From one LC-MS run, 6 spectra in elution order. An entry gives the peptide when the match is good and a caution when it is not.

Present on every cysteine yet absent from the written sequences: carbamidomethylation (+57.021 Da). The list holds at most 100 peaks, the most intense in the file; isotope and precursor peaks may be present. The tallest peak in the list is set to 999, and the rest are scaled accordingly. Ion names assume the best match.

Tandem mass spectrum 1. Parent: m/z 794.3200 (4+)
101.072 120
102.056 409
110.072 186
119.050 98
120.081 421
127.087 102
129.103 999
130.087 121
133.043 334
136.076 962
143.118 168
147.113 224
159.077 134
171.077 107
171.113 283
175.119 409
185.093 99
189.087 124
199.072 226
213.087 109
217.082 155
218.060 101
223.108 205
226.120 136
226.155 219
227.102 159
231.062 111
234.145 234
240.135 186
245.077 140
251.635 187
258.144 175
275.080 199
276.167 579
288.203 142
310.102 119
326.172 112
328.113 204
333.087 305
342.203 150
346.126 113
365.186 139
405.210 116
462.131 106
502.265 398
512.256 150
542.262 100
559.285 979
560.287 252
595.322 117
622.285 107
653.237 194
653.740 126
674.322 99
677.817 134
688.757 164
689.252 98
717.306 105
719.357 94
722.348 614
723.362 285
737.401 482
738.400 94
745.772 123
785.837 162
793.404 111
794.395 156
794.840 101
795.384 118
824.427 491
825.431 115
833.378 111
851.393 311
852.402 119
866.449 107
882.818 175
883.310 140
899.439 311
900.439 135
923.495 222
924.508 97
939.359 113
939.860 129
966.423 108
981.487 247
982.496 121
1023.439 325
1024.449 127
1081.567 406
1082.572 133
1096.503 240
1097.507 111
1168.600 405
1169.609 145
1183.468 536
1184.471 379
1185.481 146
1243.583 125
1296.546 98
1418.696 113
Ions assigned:
| m/z | ion |
|---|---|
| 175.12 | y1+ |
| 276.17 | y2+ |
| 405.21 | y3+ |
| 502.27 | y4+ |
| 251.64 | y4++ |
| 559.29 | y5+ |
| 722.35 | y6+ |
| 851.39 | y7+ |
| 966.42 | y8+ |
| 1023.44 | y9+ |
| 1183.47 | y10+ |
| 1296.55 | y11+ |
| 717.31 | b6+ |
| 653.24 | b12++ |
| 688.76 | b13++ |
| 882.82 | b16++ |
| 939.36 | b17++ |
| 542.26 | y5-NH3+ |
| 833.38 | y7-H2O+ |
| 226.12 | b2-H2O+ |
| 227.10 | b2-NH3+ |
| 333.09 | internal-CGD |
| 462.13 | internal-CGDE |
| 102.06 | Imm-E |
| 133.04 | Imm-C(cam) |
| 136.08 | Imm-Y |
| 560.29 | y5+ isotope |
| 653.74 | b12++ isotope |
| 852.40 | y7+ isotope |
| 939.86 | b17++ isotope |
| 1024.45 | y9+ isotope |
| 1184.47 | y10+ isotope |
| 1185.48 | y10+ 2nd isotope |
Best candidate: KDKDDDGGEDDDANCNLICGDEYGPETR via the M+1 peak
Certainty: strong
Protein: ATP-dependent RNA helicase A (DHX9, Q08211); Residues the ladder does not order: K1-D6, G7-D12, N14-N16

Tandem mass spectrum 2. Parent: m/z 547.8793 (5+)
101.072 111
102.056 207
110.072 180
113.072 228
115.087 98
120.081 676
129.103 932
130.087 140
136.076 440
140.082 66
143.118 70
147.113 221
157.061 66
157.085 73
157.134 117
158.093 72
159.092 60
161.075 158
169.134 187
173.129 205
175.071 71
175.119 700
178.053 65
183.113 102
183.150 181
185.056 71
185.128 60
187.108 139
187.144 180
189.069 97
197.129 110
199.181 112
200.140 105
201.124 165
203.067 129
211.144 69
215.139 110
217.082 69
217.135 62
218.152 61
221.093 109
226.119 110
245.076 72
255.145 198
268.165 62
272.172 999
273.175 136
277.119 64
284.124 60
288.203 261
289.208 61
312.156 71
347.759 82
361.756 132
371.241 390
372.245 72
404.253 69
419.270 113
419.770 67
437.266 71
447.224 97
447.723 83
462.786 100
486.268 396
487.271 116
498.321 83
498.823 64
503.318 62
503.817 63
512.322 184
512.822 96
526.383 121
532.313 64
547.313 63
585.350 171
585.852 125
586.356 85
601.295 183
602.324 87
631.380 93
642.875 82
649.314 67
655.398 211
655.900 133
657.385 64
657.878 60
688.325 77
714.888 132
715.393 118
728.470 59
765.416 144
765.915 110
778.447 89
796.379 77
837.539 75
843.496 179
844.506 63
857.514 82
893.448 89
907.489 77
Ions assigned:
| m/z | ion |
|---|---|
| 175.12 | y1+ |
| 272.17 | y2+ |
| 371.24 | y3+ |
| 486.27 | y4+ |
| 601.30 | y5+ |
| 688.33 | y6+ |
| 526.38 | b4+ |
| 361.76 | b6++ |
| 837.54 | b7+ |
| 419.27 | b7++ |
| 462.79 | b8++ |
| 512.32 | b9++ |
| 642.88 | b11++ |
| 158.09 | y1-NH3+ |
| 255.15 | y2-NH3+ |
| 503.32 | b9-H2O++ |
| 312.16 | internal-PVD |
| 102.06 | Imm-E |
| 120.08 | Imm-F |
| 273.18 | y2+ isotope |
| 372.25 | y3+ isotope |
| 419.77 | b7++ isotope |
| 487.27 | y4+ isotope |
| 503.82 | b9-H2O++ isotope |
| 512.82 | b9++ isotope |
Best candidate: RKKLPVDSVFNKFEDEDSDDVPR
Certainty: very strong
Protein: RNA-binding protein 25 (RBM25, P49756); Residues the ladder does not order: R1-L4, P5-V6, F10-N11, K12-D17

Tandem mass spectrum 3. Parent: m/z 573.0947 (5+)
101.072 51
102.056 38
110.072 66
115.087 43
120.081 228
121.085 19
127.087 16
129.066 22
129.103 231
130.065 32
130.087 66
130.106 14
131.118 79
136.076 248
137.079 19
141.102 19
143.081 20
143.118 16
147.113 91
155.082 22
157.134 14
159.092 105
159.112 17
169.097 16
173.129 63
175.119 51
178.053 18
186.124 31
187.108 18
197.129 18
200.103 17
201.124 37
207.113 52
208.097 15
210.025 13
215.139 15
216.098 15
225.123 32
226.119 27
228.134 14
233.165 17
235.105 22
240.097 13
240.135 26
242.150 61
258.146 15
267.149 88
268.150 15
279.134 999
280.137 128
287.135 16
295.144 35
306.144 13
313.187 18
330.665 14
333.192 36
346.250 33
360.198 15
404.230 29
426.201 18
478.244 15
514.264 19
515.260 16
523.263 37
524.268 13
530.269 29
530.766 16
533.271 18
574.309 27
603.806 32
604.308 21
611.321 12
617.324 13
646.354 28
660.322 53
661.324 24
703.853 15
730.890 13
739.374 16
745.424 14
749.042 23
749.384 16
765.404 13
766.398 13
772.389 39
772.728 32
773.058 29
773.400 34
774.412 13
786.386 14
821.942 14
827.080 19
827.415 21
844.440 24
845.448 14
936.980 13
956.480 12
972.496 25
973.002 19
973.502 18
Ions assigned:
| m/z | ion |
|---|---|
| 147.11 | y1+ |
| 333.19 | y2+ |
| 404.23 | y3+ |
| 533.27 | y4+ |
| 646.35 | y5+ |
| 745.42 | y6+ |
| 765.40 | y12++ |
| 821.94 | y13++ |
| 936.98 | y15++ |
| 972.50 | y16++ |
| 772.39 | y20+++ |
| 242.15 | b2+ |
| 313.19 | b3+ |
| 530.27 | b15+++ |
| 739.37 | b20+++ |
| 129.10 | y1-H2O+ |
| 130.09 | y1-NH3+ |
| 515.26 | y4-H2O+ |
| 225.12 | b2-NH3+ |
| 786.39 | b15-NH3++ |
| 306.14 | internal-AAY |
| 101.07 | Imm-Q |
| 102.06 | Imm-E |
| 136.08 | Imm-Y |
| 159.09 | Imm-W |
| 130.11 | y1-H2O+ isotope |
| 137.08 | Imm-Y isotope |
| 772.73 | y20+++ isotope |
| 773.06 | y20+++ 2nd isotope |
| 973.00 | y16++ isotope |
| 973.50 | y16++ 2nd isotope |
Best candidate: LQAAYAGDKADDIQKRENEVLEAWK
Certainty: very strong
Protein: Spectrin beta chain, non-erythrocytic 1 (SPTBN1, Q01082); Residues the ladder does not order: L1-Q2, A4-Y5, A6-K9, Q14-K15, R16-E19

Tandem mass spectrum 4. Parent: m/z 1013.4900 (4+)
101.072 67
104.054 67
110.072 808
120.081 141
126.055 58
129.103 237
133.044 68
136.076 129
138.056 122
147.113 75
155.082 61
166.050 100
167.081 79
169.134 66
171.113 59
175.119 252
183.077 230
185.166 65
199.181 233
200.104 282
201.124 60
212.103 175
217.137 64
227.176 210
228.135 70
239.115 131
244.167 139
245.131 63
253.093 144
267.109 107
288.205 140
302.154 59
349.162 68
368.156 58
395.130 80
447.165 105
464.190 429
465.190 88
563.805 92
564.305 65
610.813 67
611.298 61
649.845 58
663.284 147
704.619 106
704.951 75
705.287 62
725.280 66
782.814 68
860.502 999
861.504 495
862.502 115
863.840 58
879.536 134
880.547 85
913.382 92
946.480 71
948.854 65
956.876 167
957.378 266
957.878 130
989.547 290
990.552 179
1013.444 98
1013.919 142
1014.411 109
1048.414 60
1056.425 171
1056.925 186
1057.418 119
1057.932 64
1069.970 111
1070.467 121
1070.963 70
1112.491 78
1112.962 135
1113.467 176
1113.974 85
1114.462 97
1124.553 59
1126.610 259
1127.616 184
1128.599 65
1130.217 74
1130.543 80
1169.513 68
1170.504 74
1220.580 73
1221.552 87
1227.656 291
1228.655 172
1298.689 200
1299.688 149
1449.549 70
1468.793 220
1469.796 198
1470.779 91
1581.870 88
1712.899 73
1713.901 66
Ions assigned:
| m/z | ion |
|---|---|
| 175.12 | y1+ |
| 288.21 | y2+ |
| 860.50 | y7+ |
| 989.55 | y8+ |
| 1126.61 | y9+ |
| 563.81 | y9++ |
| 1227.66 | y10+ |
| 1298.69 | y11+ |
| 649.85 | y11++ |
| 1468.79 | y13+ |
| 1581.87 | y14+ |
| 1712.90 | y15+ |
| 200.10 | b2+ |
| 663.28 | b6+ |
| 1112.49 | b10+ |
| 1056.43 | b19++ |
| 704.62 | b19+++ |
| 1112.96 | b20++ |
| 1169.51 | b21++ |
| 183.08 | b2-NH3+ |
| 171.11 | internal-LG |
| 199.18 | internal-LI-CO |
| 212.10 | internal-PN |
| 217.14 | internal-IM-CO |
| 227.18 | internal-LI |
| 239.12 | internal-TH |
| 245.13 | internal-IM |
| 253.09 | internal-HD |
| 267.11 | internal-HE |
| 302.15 | internal-MLG |
| 349.16 | internal-PNH |
| 368.16 | internal-THE |
| 464.19 | internal-PNHD |
| 101.07 | Imm-Q |
| 104.05 | Imm-M |
| 110.07 | Imm-H |
| 120.08 | Imm-F |
| 133.04 | Imm-C(cam) |
| 465.19 | internal-PNHD isotope |
| 564.31 | y9++ isotope |
| 704.95 | b19+++ isotope |
| 705.29 | b19+++ 2nd isotope |
| 861.50 | y7+ isotope |
| 862.50 | y7+ 2nd isotope |
| 990.55 | y8+ isotope |
| 1056.93 | b19++ isotope |
| 1057.42 | b19++ 2nd isotope |
| 1113.47 | b20++ isotope |
| 1113.97 | b20++ 2nd isotope |
| 1127.62 | y9+ isotope |
| 1228.66 | y10+ isotope |
| 1299.69 | y11+ isotope |
| 1469.80 | y13+ isotope |
| 1713.90 | y15+ isotope |
Best candidate: AQPNHDPNTHHCLCGADADLIMLGLATHEPNFTIIR via the M+1 peak
Certainty: strong
Protein: 5'-3' exoribonuclease 2 (XRN2, Q9H0D6); Residues the ladder does not order: A1-Q2, P3-D6, P7-H10, H11-D19, G24-L25, P30-I34

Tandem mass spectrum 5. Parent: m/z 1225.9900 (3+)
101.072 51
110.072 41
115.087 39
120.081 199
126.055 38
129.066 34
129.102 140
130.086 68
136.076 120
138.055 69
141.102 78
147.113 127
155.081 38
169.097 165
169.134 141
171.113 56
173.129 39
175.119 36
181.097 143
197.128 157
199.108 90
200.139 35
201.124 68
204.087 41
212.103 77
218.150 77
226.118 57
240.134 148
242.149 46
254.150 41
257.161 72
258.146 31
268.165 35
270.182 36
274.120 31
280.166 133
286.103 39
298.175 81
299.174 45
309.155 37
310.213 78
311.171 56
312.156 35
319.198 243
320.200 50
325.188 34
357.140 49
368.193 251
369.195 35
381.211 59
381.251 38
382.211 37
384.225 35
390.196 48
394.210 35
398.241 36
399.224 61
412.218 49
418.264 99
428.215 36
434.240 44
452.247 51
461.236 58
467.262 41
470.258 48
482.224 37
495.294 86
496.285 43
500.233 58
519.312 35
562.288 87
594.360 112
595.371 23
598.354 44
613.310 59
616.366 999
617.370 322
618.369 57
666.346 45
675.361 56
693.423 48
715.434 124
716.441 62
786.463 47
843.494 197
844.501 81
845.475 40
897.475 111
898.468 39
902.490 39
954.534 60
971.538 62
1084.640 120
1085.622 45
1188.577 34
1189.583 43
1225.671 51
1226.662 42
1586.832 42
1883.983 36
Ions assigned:
| m/z | ion |
|---|---|
| 147.11 | y1+ |
| 218.15 | y2+ |
| 319.20 | y3+ |
| 418.26 | y4+ |
| 519.31 | y5+ |
| 616.37 | y6+ |
| 715.43 | y7+ |
| 786.46 | y8+ |
| 843.49 | y9+ |
| 971.54 | y10+ |
| 1084.64 | y11+ |
| 1586.83 | y16+ |
| 1883.98 | y19+ |
| 500.23 | b5+ |
| 613.31 | b6+ |
| 897.48 | b9+ |
| 129.10 | y1-H2O+ |
| 130.09 | y1-NH3+ |
| 200.14 | y2-H2O+ |
| 201.12 | y2-NH3+ |
| 598.35 | y6-H2O+ |
| 954.53 | y10-NH3+ |
| 286.10 | b3-H2O+ |
| 482.22 | b5-H2O+ |
| 666.35 | b7-H2O+ |
| 240.13 | internal-APA |
| 268.17 | internal-AVP |
| 280.17 | internal-TPV-H2O |
| 298.18 | internal-TPV |
| 310.21 | internal-PVI |
| 311.17 | internal-APAA |
| 325.19 | internal-GAVP |
| 368.19 | internal-PAAQ |
| 381.25 | internal-PVIA |
| 384.23 | internal-ANVV |
| 398.24 | internal-VIAN |
| 399.22 | internal-PTVT |
| 470.26 | internal-PTVTA |
| 495.29 | internal-PVIAN |
| 594.36 | internal-PVIANV |
| 101.07 | Imm-Q |
| 320.20 | y3+ isotope |
| 369.20 | internal-PAAQ isotope |
| 617.37 | y6+ isotope |
| 618.37 | y6+ 2nd isotope |
| 716.44 | y7+ isotope |
| 844.50 | y9+ isotope |
Best candidate: DSTPVIANVVSLASAPAAQPTVN[Deamidated]SNSVLQGAVPTVTAK
Certainty: weak
Not ruled out: DSTPVIANVVSLASAPAAQPTVNSN[Deamidated]SVLQGAVPTVTAK - weak
Protein: Zinc finger MYM-type protein 4 (ZMYM4, Q5VZL5)

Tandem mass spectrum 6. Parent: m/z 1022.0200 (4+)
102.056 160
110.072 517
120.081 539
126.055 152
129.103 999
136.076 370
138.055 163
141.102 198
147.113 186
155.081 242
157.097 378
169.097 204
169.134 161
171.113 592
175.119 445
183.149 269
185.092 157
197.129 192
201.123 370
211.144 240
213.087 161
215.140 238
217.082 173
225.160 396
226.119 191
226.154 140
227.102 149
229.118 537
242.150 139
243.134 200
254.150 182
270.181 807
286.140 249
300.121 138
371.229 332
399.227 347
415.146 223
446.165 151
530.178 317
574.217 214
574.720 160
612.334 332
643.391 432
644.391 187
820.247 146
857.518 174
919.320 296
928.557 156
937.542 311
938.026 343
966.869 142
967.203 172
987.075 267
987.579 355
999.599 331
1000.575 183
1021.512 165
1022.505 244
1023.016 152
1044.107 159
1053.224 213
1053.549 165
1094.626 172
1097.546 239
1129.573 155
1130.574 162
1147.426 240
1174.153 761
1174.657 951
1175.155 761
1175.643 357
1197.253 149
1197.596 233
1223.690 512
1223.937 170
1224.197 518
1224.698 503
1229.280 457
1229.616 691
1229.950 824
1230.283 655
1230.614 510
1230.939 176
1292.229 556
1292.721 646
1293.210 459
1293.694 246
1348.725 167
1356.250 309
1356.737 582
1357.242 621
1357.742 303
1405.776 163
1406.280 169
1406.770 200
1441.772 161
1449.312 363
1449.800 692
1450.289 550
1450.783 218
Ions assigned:
| m/z | ion |
|---|---|
| 175.12 | y1+ |
| 643.39 | y6+ |
| 857.52 | y8+ |
| 928.56 | y9+ |
| 999.60 | y10+ |
| 937.54 | y18++ |
| 987.08 | y19++ |
| 1174.15 | y22++ |
| 1223.69 | y23++ |
| 1292.23 | y24++ |
| 1356.25 | y25++ |
| 1405.78 | y26++ |
| 1449.31 | y27++ |
| 1129.57 | y31+++ |
| 1229.28 | y34+++ |
| 171.11 | b2+ |
| 270.18 | b3+ |
| 399.23 | b4+ |
| 371.23 | a4+ |
| 242.15 | internal-VAA |
| 286.14 | internal-GVE |
| 300.12 | internal-PSD |
| 415.15 | internal-PSDD |
| 102.06 | Imm-E |
| 110.07 | Imm-H |
| 120.08 | Imm-F |
| 644.39 | y6+ isotope |
| 987.58 | y19++ isotope |
| 1174.66 | y22++ isotope |
| 1175.16 | y22++ 2nd isotope |
| 1224.20 | y23++ isotope |
| 1224.70 | y23++ 2nd isotope |
| 1229.62 | y34+++ isotope |
| 1229.95 | y34+++ 2nd isotope |
| 1230.28 | y34+++ 3rd isotope |
| 1292.72 | y24++ isotope |
| 1406.28 | y26++ isotope |
| 1406.77 | y26++ 2nd isotope |
Best candidate: LGVEPSDDDCVSVQHVCTIVSFRSANLVAATLGAILNR via the M+1 peak
Certainty: strong
Protein: Hexokinase-1 (HK1, P19367); Residues the ladder does not order: L1-G2, P5-D7, D8-V11, C17-I19, S21-V28, T31-L32, G33-N37

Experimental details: The sample derives from Homo sapiens. Recorded for this sample: material: peripheral blood mononuclear cells; treatment: inflammatory stimulation; extract: nuclear proteins; method: Q Exactive LC-MS/MS. For digestion, trypsin was used. Fragmentation type: HCD.